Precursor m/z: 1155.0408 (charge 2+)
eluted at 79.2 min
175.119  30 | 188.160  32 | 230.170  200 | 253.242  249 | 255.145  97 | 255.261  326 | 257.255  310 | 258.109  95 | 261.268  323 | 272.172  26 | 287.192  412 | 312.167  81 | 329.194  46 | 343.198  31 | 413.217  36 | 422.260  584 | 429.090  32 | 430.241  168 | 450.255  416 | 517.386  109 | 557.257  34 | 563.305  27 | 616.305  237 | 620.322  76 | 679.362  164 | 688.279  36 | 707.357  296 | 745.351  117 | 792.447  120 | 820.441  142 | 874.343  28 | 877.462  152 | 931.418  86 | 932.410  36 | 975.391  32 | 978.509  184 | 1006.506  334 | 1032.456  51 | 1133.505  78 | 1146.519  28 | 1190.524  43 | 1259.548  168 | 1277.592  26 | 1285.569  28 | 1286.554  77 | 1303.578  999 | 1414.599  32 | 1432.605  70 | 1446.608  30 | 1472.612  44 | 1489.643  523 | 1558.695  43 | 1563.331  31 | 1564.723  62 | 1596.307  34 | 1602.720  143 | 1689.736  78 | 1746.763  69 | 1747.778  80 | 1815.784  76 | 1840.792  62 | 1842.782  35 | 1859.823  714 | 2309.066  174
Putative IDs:
1. (tmt)-GYP(ox)GSIGEP(ox)GTTGEEGETGPR [good]
Mods: a TMT 6/10/11-plex tag on the N-terminus, oxidation on P3 and oxidation on P9
Formula: C93[13C]4H150N25[15N]O39
Monoisotopic mass: 2308.0658 Da
Mass error: +0.5 ppm
Share of listed intensity explained: 79%
Source protein: Collagen, type II, alpha (MGAL_10B034337, A0A8B6FD83)
Measured neutral mass: 2308.067 Da
Explained peaks:
ion	m/z
y1	175.119
cleaved tag	230.170
y2-NH3	255.145
internal P(ox)GS	258.109
y2	272.172
b1	287.192
y3-NH3	312.167
y3	329.194
y4-NH3	413.217
a2	422.260
y4	430.241
b2	450.255
internal P(ox)GSIGE	557.257
b3	563.305
y6	616.305
b4	620.322
a5	679.362
b5	707.357
y7	745.351
a6	792.447
b6	820.441
b7	877.462
y9	931.418
a8	978.509
b8	1006.506
y10	1032.456
y11	1133.505
precursor-NH3^2	1146.519
y12	1190.524
y13-H2O	1285.569
y13-NH3	1286.554
y13	1303.578
y14-H2O	1414.599
y14	1432.605
y15-NH3	1472.612
y15	1489.643
b14	1564.723
y16	1602.720
y17	1689.736
y18	1746.763
y18+i	1747.778
y19-NH3	1842.782
y19	1859.823
precursor	2309.066

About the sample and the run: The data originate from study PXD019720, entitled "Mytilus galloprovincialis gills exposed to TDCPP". The sample derives from Mytilus galloprovincialis. Conditions of this sample: run type: fraction series; material: gills; mixed conditions: control, solvent control (acetone) and TDCPP 10 µg/L at 7 and 28 days; extract: high pH reversed-phase peptide fraction; fraction: fraction 1. The peptides come from proteins digested with trypsin. Which instrument? LTQ Orbitrap Elite.